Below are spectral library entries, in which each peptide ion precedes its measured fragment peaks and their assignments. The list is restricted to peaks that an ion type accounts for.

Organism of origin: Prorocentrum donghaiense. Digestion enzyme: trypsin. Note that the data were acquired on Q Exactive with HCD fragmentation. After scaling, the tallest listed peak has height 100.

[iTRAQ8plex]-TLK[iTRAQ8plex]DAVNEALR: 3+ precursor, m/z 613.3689
158.092 Th, 18 y1-NH3
175.118 Th, 100 y1
305.209 Th, 46 tag ion
359.240 Th, 33 y3
406.256 Th, 23 b1
519.340 Th, 20 b2
533.831 Th, 40 b4(2+)
569.353 Th, 19 b5(2+)
602.323 Th, 33 y5
675.910 Th, 9 b7(2+)
701.384 Th, 9 y6
740.429 Th, 10 b8(2+)
767.444 Th, 72 b9-NH3(2+)
772.427 Th, 67 y7
887.458 Th, 49 y8
Chance of being right: 99%

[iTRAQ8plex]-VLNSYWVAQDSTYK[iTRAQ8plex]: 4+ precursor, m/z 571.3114
101.071 Th, 9 imm(Q)
136.076 Th, 100 imm(Y)
159.092 Th, 67 imm(W)
171.113 Th, 4 internal-VA
200.103 Th, 9 internal-AQ
228.134 Th, 4 internal-LN
244.093 Th, 8 internal-QD
258.160 Th, 14 internal-WV-CO
286.154 Th, 6 internal-WV
305.209 Th, 17 tag ion
307.692 Th, 4 y2(2+)
315.131 Th, 8 internal-AQD
376.287 Th, 5 a1
404.278 Th, 45 b1
451.315 Th, 56 y1
517.361 Th, 16 b2
614.377 Th, 20 y2
631.405 Th, 15 b3
690.437 Th, 4 a4
700.428 Th, 9 b4-H2O
715.424 Th, 5 y3
718.436 Th, 15 b4
802.456 Th, 4 y4
853.500 Th, 5 a5
863.493 Th, 8 b5-H2O
881.500 Th, 14 b5
917.482 Th, 4 y5
1067.576 Th, 6 b6
Chance of being right: 99%

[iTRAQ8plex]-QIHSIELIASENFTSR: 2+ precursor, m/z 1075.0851
110.072 Th, 18 imm(H)
112.087 Th, 5 imm(R-NH3)
158.093 Th, 4 y1-NH3
175.120 Th, 18 y1
262.152 Th, 3 y2
305.211 Th, 11 tag ion
363.201 Th, 2 y3
405.275 Th, 10 a1
433.270 Th, 100 b1
510.269 Th, 2 y4
518.360 Th, 9 a2
546.353 Th, 34 b2
607.280 Th, 3 y5-NH3
624.310 Th, 15 y5
655.414 Th, 12 a3
683.413 Th, 19 b3
752.435 Th, 2 b4-H2O
770.445 Th, 11 b4
840.383 Th, 6 y7
883.535 Th, 3 b5
911.421 Th, 17 y8
1012.568 Th, 9 b6
1024.502 Th, 9 y9
1066.080 Th, 3 precursor-H2O(2+)
1066.578 Th, 6 precursor-NH3(2+)
1125.651 Th, 6 b7
1137.599 Th, 11 y10
1238.747 Th, 3 b8
1266.631 Th, 10 y11
1379.721 Th, 8 y12
1466.760 Th, 21 y13
1603.805 Th, 22 y14
1716.888 Th, 12 y15
Chance of being right: 90%

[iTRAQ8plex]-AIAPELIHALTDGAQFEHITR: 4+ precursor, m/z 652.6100
101.071 Th, 28 imm(Q)
102.055 Th, 13 imm(E)
110.071 Th, 100 imm(H)
175.119 Th, 37 y1
263.658 Th, 10 y4(2+)
276.167 Th, 13 y2
376.247 Th, 47 b1
389.250 Th, 12 y3
489.329 Th, 45 b2
526.310 Th, 27 y4
560.366 Th, 33 b3
575.349 Th, 15 b8(2+)
610.865 Th, 10 b9(2+)
655.355 Th, 15 y5
786.463 Th, 20 b5
802.412 Th, 18 y6
803.952 Th, 9 b13(2+)
899.553 Th, 14 b6
930.472 Th, 10 y7
1012.637 Th, 12 b7
Chance of being right: 99%

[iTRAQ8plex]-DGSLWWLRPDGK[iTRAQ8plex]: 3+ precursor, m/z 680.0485
159.091 Th, 100 imm(W)
305.212 Th, 11 tag ion
420.237 Th, 74 b1
508.334 Th, 45 y2
536.290 Th, 8 a3
564.290 Th, 12 b3
677.375 Th, 32 b4
720.413 Th, 36 y4
765.910 Th, 9 b10(2+)
809.953 Th, 16 y11(2+)
859.477 Th, 11 y5-NH3
863.454 Th, 13 b5
864.450 Th, 13 b5+i
1175.686 Th, 10 y7
Chance of being right: 98%

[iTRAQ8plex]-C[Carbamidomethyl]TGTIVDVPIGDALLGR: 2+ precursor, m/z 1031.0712
112.087 Th, 8 imm(R-NH3)
158.092 Th, 8 y1-NH3
175.119 Th, 31 y1
232.141 Th, 10 y2
305.210 Th, 14 tag ion
328.197 Th, 10 y3-NH3
345.223 Th, 7 y3
383.191 Th, 15 internal-PIGD
437.246 Th, 13 a1
454.229 Th, 6 internal-PIGDA
458.307 Th, 6 y4
465.240 Th, 40 b1
529.345 Th, 100 y5
538.291 Th, 6 a2
548.278 Th, 5 b2-H2O
566.287 Th, 13 b2
567.311 Th, 11 internal-PIGDAL
623.304 Th, 7 b3
696.367 Th, 6 a4
701.396 Th, 7 y7
706.346 Th, 12 b4-H2O
724.354 Th, 22 b4
809.443 Th, 8 a5
819.426 Th, 8 b5-H2O
837.440 Th, 17 b5
894.509 Th, 8 y9-NH3
911.529 Th, 49 y9
936.515 Th, 11 b6
1010.600 Th, 76 y10
1051.535 Th, 49 b7
1125.622 Th, 17 y11
1150.601 Th, 21 b8
1224.693 Th, 18 y12
1337.771 Th, 7 y13
1438.819 Th, 6 y14
1495.842 Th, 13 y15
1596.892 Th, 18 y16
Chance of being right: 99%